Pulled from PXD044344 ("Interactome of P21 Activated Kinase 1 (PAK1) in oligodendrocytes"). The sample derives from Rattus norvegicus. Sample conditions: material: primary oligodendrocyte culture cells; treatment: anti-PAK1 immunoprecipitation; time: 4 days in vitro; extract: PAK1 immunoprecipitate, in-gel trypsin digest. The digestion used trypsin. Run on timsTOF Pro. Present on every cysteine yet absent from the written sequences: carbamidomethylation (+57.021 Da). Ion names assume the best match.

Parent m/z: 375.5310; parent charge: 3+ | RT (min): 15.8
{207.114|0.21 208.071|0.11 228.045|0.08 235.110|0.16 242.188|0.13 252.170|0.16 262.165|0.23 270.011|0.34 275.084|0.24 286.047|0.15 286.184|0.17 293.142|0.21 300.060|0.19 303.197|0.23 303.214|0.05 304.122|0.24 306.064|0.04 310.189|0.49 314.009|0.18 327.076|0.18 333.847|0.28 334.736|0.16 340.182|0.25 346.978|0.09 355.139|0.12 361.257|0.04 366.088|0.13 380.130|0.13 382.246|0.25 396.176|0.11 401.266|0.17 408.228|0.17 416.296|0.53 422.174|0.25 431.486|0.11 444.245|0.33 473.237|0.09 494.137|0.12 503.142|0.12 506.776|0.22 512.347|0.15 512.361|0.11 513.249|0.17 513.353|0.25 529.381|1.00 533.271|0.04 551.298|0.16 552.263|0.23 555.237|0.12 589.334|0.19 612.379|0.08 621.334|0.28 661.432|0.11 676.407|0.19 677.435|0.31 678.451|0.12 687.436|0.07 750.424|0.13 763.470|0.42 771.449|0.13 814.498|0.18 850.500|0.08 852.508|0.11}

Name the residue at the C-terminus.
Arginine (R).

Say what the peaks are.
y2 +KR 303.214
y3 +I 416.296
y4 +L 529.381
y6 +SF 763.470
y6^2+ 382.246
y7 +S 850.500
b2 +NC 275.084
y2-NH3 286.184
y4-NH3 512.361

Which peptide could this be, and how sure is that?
* NCSSFLIKR: secure, 98%

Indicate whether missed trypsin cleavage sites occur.
1, after K8.

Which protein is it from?
Large ribosomal subunit protein eL28 (Rpl28, P17702), residues 12 to 20; number of other genes with the same peptide: 3.